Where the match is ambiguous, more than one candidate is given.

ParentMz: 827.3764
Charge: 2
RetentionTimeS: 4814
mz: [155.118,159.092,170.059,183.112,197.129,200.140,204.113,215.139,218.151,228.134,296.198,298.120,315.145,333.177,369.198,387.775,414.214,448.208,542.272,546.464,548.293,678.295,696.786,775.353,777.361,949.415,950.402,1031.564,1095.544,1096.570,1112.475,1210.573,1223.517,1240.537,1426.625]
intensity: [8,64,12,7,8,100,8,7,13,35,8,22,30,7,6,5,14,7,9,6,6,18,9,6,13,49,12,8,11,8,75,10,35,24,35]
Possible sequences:
* NIWQYGDVTEDDAK (high)
Mods: none | Molecular formula: C72H104N18O27 | Calculated monoisotopic mass: 1652.7318 Da | Mass error: +3.9 ppm | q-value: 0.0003 | Order taken from the database: N1-I2, G6-D7, T9-E10, A13-K14
Ions assigned:
m/z 200.140: a2
m/z 1112.475: y10
m/z 159.092: imm W
m/z 949.415: y9
m/z 1223.517: y11-NH3
m/z 228.134: b2
m/z 1426.625: y12
m/z 315.145: internal-WQ
m/z 1240.537: y11
m/z 678.295: y6
m/z 414.214: b3
m/z 218.151: y2
m/z 777.361: y7
m/z 542.272: b4
m/z 333.177: y3
m/z 448.208: y4

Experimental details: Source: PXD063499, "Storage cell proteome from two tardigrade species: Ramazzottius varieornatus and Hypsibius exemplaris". The study's record names Ramazzottius varieornatus and Hypsibius exemplaris. The sample: material: storage cells; treatment: starved 48 h. Peptides were generated by digestion with trypsin. The spectra come from Orbitrap Exploris 480, and fragmentation was by HCD.